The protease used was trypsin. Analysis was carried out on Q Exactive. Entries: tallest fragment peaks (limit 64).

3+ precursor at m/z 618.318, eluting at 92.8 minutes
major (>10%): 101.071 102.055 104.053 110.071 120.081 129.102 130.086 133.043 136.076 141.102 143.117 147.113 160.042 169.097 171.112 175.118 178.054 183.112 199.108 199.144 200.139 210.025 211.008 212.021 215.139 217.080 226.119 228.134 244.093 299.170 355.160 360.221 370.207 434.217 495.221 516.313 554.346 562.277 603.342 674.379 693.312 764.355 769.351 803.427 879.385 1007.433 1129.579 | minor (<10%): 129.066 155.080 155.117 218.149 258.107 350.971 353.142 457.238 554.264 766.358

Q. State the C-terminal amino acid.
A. Lysine, i.e. K.

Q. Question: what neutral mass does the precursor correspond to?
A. 1851.932 Da, the result of (m/z minus 1.00728) times 3.

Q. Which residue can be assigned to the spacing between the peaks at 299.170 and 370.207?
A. Between the peaks lies a gap of 71.037, matching alanine (A), for which the residue mass is 71.037.

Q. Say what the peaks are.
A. y1 +K = 147.113; y2 +A = 218.149; y4 +AA = 360.221; y6 +GV = 516.313; y7 +S = 603.342; y8 +A = 674.379; y9 +E = 803.427; y12 +PTQ = 1129.579; b2 +GL = 171.112; b3 +Q = 299.170; b4 +A = 370.207; y1-H2O = 129.102; y1-NH3 = 130.086; y2-H2O = 200.139; y10-H2O^2 = 457.238; a2 = 143.117; int PAG = 226.119; int GVA = 228.134; int AGE = 258.107; int PAGE = 355.160; imm(Q) = 101.071; imm(E) = 102.055

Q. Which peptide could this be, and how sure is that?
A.
1. GLQAPAGEPTQEASGVAAAK [near certain, 99%]